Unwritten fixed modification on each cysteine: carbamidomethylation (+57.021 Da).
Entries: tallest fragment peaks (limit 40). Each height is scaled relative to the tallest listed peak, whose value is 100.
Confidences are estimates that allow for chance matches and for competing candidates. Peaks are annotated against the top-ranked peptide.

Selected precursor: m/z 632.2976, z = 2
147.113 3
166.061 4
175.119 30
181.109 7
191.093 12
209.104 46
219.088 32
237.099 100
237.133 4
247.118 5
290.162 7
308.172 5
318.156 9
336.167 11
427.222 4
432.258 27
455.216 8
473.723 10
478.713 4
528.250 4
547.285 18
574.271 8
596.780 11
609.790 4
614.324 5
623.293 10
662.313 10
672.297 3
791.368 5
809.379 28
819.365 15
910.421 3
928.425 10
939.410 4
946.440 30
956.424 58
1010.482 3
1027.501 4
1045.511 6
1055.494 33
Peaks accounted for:
175.119 y1+ +R
547.285 y4+ +SRE
662.313 y5+ +D
791.368 y6+ +E
455.216 b4-H2O+
623.293 prec-H2O++
Call: GVCREDSRER, probability 0.90
Modifications: only the fixed ones
Chemical formula: C47H82N20O19S
Precursor error: +1.6 ppm
Matched intensity: 13%
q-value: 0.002
Source protein: Disheveled-associated activator of morphogenesis 1 (A0A8R2C760)
Location: 1159-1168
Taxon: Bombyx mori
Measured neutral mass: 1262.581 Da
Order taken from the database: G1-R4, S7-E9

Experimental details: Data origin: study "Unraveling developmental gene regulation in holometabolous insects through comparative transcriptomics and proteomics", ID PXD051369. Sample from Bombyx mori. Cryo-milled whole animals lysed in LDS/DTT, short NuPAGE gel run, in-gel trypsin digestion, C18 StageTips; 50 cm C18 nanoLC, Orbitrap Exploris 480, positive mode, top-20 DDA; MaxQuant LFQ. Digestion of the proteins employed trypsin. Mass spectrometer Orbitrap Exploris 480, fragmentation HCD.